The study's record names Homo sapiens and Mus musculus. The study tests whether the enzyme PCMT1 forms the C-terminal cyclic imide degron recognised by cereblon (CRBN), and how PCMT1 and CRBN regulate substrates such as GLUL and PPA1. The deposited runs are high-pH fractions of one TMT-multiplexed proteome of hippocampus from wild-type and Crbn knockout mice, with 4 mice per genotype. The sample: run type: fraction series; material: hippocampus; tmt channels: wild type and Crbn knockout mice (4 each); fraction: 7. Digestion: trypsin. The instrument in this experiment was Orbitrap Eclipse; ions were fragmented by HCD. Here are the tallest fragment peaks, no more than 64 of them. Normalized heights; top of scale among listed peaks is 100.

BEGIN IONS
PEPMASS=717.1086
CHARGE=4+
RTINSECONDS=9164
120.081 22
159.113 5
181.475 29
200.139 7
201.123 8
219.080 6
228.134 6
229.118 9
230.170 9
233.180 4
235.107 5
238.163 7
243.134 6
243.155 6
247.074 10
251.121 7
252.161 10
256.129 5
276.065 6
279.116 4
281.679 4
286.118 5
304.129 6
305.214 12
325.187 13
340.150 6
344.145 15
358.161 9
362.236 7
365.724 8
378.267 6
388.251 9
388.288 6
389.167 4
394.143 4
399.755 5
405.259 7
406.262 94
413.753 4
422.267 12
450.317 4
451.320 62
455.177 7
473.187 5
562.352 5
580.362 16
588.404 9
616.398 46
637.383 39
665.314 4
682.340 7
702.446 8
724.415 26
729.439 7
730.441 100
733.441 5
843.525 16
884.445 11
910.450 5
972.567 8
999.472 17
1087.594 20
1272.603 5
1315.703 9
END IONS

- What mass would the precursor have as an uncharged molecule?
  2864.405 Da, from (m/z − 1.00728) × 4.

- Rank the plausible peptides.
  [+304.2071]-TPLNLEDLDMFSSVDC[+57.0215]SGEK[+304.2071]
Estimated confidence: confident, 99%
Runners-up: none

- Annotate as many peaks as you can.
  451.320 y1 +K[+304.2071]
580.362 y2 +E
637.383 y3 +G
724.415 y4 +S
884.445 y5 +C[+57.0215]
999.472 y6 +D
1272.603 y9 +SSV
406.262 b1 +[+304.2071]-T
616.398 b3 +PL
730.441 b4 +N
843.525 b5 +L
972.567 b6 +E
1087.594 b7 +D
1315.703 b9 +LD
562.352 y2-H2O
281.679 y2-H2O++
378.267 a1
588.404 a3
702.446 a4
200.139 internal LN-CO
201.123 internal DL-CO
219.080 internal DM-CO
228.134 internal LN
229.118 internal DL
235.107 internal FS
243.134 internal LE
247.074 internal DM
251.121 internal MF-CO
276.065 internal DC[+57.0215]
279.116 internal MF
325.187 internal PLN
340.150 internal LED-H2O
344.145 internal DLD
358.161 internal LED
389.167 internal SSVD
394.143 internal DMF
473.187 internal EDLD
682.340 internal PLNLED
120.081 imm. F
305.214 intact tag

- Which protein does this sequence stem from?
  Synergin gamma (Synrg, Q5SV85, Mus musculus), residues 604 to 623.

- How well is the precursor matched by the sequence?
  -0.6 ppm, based on a calculated m/z of 717.1090.